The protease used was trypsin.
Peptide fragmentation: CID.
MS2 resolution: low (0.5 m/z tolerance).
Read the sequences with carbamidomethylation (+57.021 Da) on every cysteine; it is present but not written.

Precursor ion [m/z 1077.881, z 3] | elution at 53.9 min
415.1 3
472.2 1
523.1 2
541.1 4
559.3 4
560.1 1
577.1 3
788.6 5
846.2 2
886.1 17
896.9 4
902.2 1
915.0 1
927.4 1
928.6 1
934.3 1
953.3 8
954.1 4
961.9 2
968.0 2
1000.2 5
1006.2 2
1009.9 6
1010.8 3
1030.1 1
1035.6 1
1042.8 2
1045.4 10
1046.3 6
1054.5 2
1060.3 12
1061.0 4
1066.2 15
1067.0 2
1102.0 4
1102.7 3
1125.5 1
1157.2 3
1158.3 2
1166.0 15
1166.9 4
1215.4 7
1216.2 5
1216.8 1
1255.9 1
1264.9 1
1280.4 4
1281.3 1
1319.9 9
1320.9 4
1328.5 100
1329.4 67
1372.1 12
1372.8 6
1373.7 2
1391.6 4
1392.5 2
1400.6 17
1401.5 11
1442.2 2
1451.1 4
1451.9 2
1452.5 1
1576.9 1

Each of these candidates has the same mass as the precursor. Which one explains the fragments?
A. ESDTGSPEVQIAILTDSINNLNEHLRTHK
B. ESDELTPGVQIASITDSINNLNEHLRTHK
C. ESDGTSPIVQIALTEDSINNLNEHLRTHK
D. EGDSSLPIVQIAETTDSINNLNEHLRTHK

Candidate A: ESDTGSPEVQIAILTDSINNLNEHLRTHK.

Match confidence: high, 99%
Peak assignments: 541.1 = y4, 788.6 = y13²⁺, 953.3 = y16²⁺, 1009.9 = y17²⁺, 1045.4 = y18²⁺, 1102.0 = y19²⁺, 1166.0 = y20²⁺, 1215.4 = y21²⁺, 1328.5 = y23²⁺, 886.1 = y23³⁺, 1372.1 = y24²⁺, 1400.6 = y25²⁺, 1451.1 = y26²⁺, 1006.2 = y27³⁺, 577.1 = b6, 415.1 = b4-H2O, 559.3 = b6-H2O, 560.1 = b6-H2O+i